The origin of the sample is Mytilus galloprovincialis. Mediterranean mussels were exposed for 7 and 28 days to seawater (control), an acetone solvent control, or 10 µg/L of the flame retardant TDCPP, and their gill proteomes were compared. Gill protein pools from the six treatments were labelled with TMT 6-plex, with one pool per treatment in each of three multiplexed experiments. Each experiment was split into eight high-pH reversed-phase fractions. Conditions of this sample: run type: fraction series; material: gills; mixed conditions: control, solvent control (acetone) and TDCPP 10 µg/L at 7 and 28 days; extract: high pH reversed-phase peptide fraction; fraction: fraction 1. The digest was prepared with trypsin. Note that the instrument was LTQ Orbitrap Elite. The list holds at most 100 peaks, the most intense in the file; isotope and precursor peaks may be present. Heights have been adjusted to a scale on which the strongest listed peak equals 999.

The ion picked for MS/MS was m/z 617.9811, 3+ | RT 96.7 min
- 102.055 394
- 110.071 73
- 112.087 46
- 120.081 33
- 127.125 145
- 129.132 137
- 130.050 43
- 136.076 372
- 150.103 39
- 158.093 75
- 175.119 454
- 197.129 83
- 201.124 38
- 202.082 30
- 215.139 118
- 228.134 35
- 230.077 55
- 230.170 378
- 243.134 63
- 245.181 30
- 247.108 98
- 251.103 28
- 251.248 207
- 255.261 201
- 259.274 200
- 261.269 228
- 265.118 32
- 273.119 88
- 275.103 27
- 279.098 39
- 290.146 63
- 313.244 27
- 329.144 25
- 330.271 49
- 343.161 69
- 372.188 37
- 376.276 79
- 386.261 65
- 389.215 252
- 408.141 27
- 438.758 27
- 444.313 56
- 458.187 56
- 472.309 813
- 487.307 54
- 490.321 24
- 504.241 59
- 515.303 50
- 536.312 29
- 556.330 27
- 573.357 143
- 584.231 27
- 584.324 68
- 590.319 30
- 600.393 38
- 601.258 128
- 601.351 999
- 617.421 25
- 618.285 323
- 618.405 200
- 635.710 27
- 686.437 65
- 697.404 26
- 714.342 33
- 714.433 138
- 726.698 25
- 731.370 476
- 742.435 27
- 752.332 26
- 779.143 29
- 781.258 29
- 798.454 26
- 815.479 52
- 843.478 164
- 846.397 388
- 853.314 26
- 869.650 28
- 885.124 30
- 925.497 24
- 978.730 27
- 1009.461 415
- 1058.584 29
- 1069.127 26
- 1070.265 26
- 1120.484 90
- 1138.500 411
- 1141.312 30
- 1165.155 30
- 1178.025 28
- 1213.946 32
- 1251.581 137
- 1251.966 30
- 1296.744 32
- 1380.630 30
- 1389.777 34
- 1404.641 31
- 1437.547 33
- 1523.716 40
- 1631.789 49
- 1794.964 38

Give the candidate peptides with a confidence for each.
1. NK(+229.16)ELEYDLNDVDR: 99%

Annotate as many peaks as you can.
y1 at 175.119, y2 at 290.146, y3 at 389.215, y4 at 504.241, y6 at 731.370, y7 at 846.397, y8 at 1009.461, y9 at 1138.500, y10 at 1251.581, y11 at 1380.630, b2 at 472.309, b3 at 601.351, b4 at 714.433, b5 at 843.478, y1-NH3 at 158.093, y2-NH3 at 273.119, y3-NH3 at 372.188, y5-NH3 at 601.258, y6-NH3 at 714.342, y9-H2O at 1120.484, b3-NH3 at 584.324, b4-NH3 at 697.404, a2 at 444.313, a3 at 573.357, a4 at 686.437, a5 at 815.479, internal ND-CO at 202.082, internal EL-CO at 215.139, internal LN at 228.134, internal ND at 230.077, internal EL at 243.134, internal YD-CO at 251.103, internal YD at 279.098, internal NDV at 329.144, internal DLN at 343.161, internal EYD at 408.141, internal DLND at 458.187, internal K(+229.16)E at 487.307, internal K(+229.16)EL at 600.393, imm(E) at 102.055, imm(R-NH3) at 112.087, imm(Y) at 136.076, intact tag at 230.170, tag reporter at 127.125, tag reporter at 129.132

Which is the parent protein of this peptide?
Centrosomal protein CEP135 (MGAL_10B079780, A0A8B6DNA3), residues 324 to 336 (not unique: other genes encoding it, 1).

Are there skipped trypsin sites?
Number missed: 1, directly after K2.

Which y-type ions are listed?
y1, y2, y3, y4, y6, y7, y8, y9, y10 and y11.